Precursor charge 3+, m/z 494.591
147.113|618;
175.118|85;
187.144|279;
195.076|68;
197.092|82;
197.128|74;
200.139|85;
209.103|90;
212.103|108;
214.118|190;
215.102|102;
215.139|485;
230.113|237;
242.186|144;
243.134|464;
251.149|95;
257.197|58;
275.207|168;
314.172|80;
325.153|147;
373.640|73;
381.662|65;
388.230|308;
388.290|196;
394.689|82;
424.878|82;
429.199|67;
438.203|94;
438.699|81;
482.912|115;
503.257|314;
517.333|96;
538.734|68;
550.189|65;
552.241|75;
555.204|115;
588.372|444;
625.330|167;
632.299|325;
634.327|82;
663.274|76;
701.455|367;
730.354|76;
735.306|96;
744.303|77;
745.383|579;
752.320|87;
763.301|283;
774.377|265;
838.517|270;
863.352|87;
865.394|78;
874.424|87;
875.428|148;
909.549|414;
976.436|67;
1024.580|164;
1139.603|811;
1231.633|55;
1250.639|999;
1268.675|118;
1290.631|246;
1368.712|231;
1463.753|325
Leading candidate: [Acetyl]-ATQDDAHLAELKK
Confidence: confident, 99%
Modifications: acetylation on the N-terminus
Formula: C63H104N18O23
Intensity explained: 61%
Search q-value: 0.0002
Taxon: Caenorhabditis elegans
Residues whose order the peaks leave open: none
Matched peaks: 147.113 = y1 | 197.092 = b2-H2O | 209.103 = internal-AH | 212.103 = internal-TQ-H2O | 215.102 = b2 | 215.139 = internal-EL-CO | 230.113 = internal-TQ | 242.186 = internal-LK | 243.134 = internal-EL | 251.149 = internal-HL | 257.197 = y2-H2O | 275.207 = y2 | 314.172 = internal-LAE | 325.153 = b3-H2O | 388.290 = y3 | 438.699 = b8-H2O^2 | 517.333 = y4 | 538.734 = b10-H2O^2 | 555.204 = b5-H2O | 588.372 = y5 | 625.330 = y11-H2O^2 | 634.327 = y11^2 | 701.455 = y6 | 763.301 = b7-H2O | 838.517 = y7 | 909.549 = y8 | 1024.580 = y9 | 1139.603 = y10 | 1250.639 = y11-NH3 | 1368.712 = y12

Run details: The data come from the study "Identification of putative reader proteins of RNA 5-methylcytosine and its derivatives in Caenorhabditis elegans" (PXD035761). organism=Caenorhabditis elegans. Proteins were proteolysed with trypsin. Data were collected on Q Exactive. Peaks come from MaxQuant's processed lists, in which most multiply charged fragments are given as 1+.